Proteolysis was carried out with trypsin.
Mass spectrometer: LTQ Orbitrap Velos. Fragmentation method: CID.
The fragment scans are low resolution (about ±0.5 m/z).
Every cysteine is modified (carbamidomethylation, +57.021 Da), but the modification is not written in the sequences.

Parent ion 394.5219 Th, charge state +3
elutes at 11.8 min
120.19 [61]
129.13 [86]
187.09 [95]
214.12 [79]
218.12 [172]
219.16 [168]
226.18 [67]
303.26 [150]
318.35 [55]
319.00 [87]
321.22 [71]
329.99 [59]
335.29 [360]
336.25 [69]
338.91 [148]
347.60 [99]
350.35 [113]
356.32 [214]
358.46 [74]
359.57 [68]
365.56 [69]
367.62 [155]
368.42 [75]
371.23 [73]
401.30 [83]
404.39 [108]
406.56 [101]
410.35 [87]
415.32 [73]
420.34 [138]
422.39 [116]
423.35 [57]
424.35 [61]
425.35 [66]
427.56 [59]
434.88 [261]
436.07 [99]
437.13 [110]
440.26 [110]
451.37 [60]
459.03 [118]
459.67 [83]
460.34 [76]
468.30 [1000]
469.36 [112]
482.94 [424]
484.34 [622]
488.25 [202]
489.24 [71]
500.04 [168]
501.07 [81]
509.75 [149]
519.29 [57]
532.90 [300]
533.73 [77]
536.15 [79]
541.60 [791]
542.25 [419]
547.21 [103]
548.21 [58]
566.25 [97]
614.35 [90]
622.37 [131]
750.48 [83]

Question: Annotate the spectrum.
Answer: 335.29 y3, 422.39 y4, 536.15 y5, 468.30 y8++, 541.60 y9++, 424.35 b7++, 519.29 y5-NH3, 532.90 y9-H2O++, 120.19 Imm-F

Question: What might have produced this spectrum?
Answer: VFM(ox)HDNSPGR(+6), probability 95%